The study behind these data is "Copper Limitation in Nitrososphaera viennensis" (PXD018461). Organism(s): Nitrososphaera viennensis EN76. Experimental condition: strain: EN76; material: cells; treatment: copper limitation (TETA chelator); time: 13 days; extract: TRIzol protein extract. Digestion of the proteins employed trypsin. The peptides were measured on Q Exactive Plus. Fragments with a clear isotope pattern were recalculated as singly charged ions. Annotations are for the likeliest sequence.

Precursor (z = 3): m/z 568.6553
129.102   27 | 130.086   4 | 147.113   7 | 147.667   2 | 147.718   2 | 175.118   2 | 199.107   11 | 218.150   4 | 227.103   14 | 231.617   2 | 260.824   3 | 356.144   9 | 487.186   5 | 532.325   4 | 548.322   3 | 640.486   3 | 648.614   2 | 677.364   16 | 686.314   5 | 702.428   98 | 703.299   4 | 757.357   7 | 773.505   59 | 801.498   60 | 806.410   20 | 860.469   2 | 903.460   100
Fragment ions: [(147.113, "y1"), (218.150, "y2"), (548.322, "y5"), (677.364, "y6"), (806.410, "y7"), (903.460, "y8"), (532.325, "b4"), (702.428, "b6"), (801.498, "b7"), (129.102, "y1-H2O"), (130.086, "y1-NH3"), (773.505, "a7"), (199.107, "internal PE-CO"), (227.103, "internal PE"), (356.144, "internal PEE"), (487.186, "internal PEEM"), (686.314, "internal PEEMKA")]
Peptide: LRVYIGVPEEMKAAK
Estimated confidence: 99%
Not ruled out: none close
Modifications: none
Elemental formula: C77H130N20O21S
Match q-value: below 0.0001
Protein's organism: Nitrososphaera viennensis
Neutral mass: 1702.944 Da
Residues whose order the peaks leave open: L1-Y4, I5-G6, M11-A13